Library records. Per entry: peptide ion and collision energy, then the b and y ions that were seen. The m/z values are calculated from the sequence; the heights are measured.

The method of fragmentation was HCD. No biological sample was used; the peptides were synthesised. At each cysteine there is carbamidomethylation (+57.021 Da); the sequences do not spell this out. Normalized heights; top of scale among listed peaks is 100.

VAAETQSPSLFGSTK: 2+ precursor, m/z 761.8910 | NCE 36
147.1128 8 y1
171.1128 92 b2
242.1499 41 b3
248.1605 13 y2
335.1925 13 y3
371.1925 9 b4
392.2140 49 y4
418.7292 6 y8^2
472.2402 2 b5
539.2824 59 y5
600.2988 2 b6
652.3665 20 y6
687.3308 2 b7
739.3985 14 y7
836.4512 100 y8
923.4833 69 y9
1051.5419 12 y10
1152.5895 23 y11
1281.6321 6 y12
1352.6692 7 y13
1423.7063 2 y14

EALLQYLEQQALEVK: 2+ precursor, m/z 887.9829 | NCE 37
147.1128 18 y1
201.0870 100 b2
246.1812 23 y2
314.1711 67 b3
375.2238 12 y3
427.2551 8 b4
488.3079 19 y4
555.3137 3 b5
559.3450 21 y5
687.4036 10 y6
718.3770 4 b6
815.4622 9 y7
831.4611 1 b7
944.5048 15 y8
1057.5887 15 y9
1220.6521 16 y10
1348.7107 5 y11
1461.7948 2 y12

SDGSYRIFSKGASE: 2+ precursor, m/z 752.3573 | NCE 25
148.0604 4 y1
203.0663 4 b2
235.0925 14 y2
260.0877 2 b3
306.1296 2 y3
347.1198 2 b4
363.1510 8 y4
491.2460 10 y5
571.2855 5 b10^2
578.2780 13 y6
579.3011 4 y10^2
599.7962 12 b11^2
622.8171 1 y11^2
635.3148 44 b12^2
651.3279 100 y12^2
666.2842 5 b6
678.8307 27 b13^2
708.8413 2 y13^2
725.3464 7 y7
779.3682 8 b7
838.4305 2 y8
926.4366 18 b8
994.5316 1 y9
1013.4687 13 b9
1141.5636 14 b10
1157.5950 1 y10
1198.5851 2 b11
1269.6222 2 b12

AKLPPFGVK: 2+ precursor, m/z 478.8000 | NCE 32
147.1128 3 y1
200.1394 36 b2
246.1812 1 y2
274.1656 1 y5^2
303.2027 2 y3
313.2234 23 b3
322.6920 5 y6^2
379.2340 1 y7^2
410.2762 1 b4
443.2815 2 y8^2
450.2711 2 y4
547.3239 13 y5
644.3766 100 y6
654.3973 1 b6
711.4188 1 b7
757.4607 33 y7
810.4872 1 b8
885.5557 1 y8

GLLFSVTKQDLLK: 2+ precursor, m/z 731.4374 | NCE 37
147.1128 56 y1
171.1128 81 b2
260.1969 33 y2
284.1969 100 b3
372.7343 1 y6^2
373.2809 25 y3
423.2582 8 y7^2
423.7578 2 b8^2
431.2653 3 b4
472.7924 7 y8^2
488.3079 31 y4
516.3084 19 y9^2
518.2973 4 b5
545.3006 5 b10^2
589.8426 23 y10^2
616.3665 46 y5
617.3657 8 b6
646.3846 9 y11^2
658.3846 2 b12^2
718.4134 2 b7
744.4614 46 y6
845.5091 90 y7
846.5084 14 b8
944.5775 39 y8
974.5670 3 b9
1031.6095 91 y9
1089.5939 21 b10
1178.6780 51 y10
1202.6780 5 b11
1291.7620 10 y11

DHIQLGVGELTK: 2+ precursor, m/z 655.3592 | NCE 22
147.1128 17 y1
248.1605 12 y2
253.0931 68 b2
361.2445 12 y3
366.1772 73 b3
490.2871 3 y4
494.2358 34 b4
547.3086 27 y5
582.3064 4 b11^2
597.8457 50 y11^2
607.3198 45 b5
664.3413 5 b6
703.3985 88 y7
763.4097 19 b7
816.4825 49 y8
820.4312 9 b8
944.5411 100 y9
949.4738 13 b9
1057.6252 89 y10
1062.5579 20 b10
1163.6055 15 b11

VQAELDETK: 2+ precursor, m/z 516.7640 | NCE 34
147.1128 6 y1
228.1343 37 b2
248.1605 23 y2
299.1714 5 b3
377.2031 11 y3
428.2140 1 b4
467.2298 1 y8^2
492.2300 21 y4
605.3141 22 y5
734.3567 16 y6
805.3938 100 y7
933.4524 7 y8